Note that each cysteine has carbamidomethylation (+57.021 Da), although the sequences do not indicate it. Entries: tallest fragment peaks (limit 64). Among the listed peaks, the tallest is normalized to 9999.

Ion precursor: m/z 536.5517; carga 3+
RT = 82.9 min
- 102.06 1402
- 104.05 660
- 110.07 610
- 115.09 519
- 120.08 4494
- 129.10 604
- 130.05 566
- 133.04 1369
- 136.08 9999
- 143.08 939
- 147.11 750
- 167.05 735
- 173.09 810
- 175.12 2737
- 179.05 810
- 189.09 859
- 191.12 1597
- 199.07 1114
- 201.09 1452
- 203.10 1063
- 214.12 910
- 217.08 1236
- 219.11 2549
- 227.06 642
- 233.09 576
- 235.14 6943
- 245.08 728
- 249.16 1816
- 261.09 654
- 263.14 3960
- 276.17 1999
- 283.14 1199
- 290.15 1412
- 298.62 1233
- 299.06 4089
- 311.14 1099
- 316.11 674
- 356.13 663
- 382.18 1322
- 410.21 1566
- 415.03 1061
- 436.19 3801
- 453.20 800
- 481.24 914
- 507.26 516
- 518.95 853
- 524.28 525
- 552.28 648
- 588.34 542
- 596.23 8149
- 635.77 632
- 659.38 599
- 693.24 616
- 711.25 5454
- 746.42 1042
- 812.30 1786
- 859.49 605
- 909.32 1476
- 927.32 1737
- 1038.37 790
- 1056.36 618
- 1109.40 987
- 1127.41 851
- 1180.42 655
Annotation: 175.12: y1+, 276.17: y2+, 436.19: y3+, 596.23: y4+, 298.62: y4++, 711.25: y5+, 356.13: y5++, 812.30: y6+, 927.32: y7+, 1056.36: y8+, 1127.41: y9+, 263.14: b2+, 410.21: b3+, 481.24: b4+, 552.28: b5+, 693.24: y5-H2O+, 909.32: y7-H2O+, 1038.37: y8-H2O+, 1109.40: y9-H2O+, 1180.42: y10-H2O+, 235.14: a2+, 524.28: a5+, 115.09: internal-AA-CO, 143.08: internal-AA, 173.09: internal-AE-CO, 189.09: internal-DT-CO, 191.12: internal-FA-CO, 199.07: internal-DT-H2O, 201.09: internal-AE, 217.08: internal-DT, 219.11: internal-FA, 227.06: internal-ED-H2O, 245.08: internal-ED, 283.14: internal-YF-CO, 290.15: internal-FAA, 311.14: internal-YF, 316.11: internal-AED, 382.18: internal-YFA, 102.06: imm E, 120.08: imm F, 133.04: imm C(cam), 136.08: imm Y
Likeliest peptide: VYFAAEDTDCCTR (secure, 99%)
Modifications: only the fixed ones
Calculated monoisotopic mass: 1606.6392 Da
Precursor error: -3.7 ppm
Intensity explained: 80%
Measured neutral mass: 1606.633 Da
Order not fixed by the main ion series: V1-Y2

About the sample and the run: The material is from Homo sapiens. Digest: trypsin. Ions fragmented via HCD.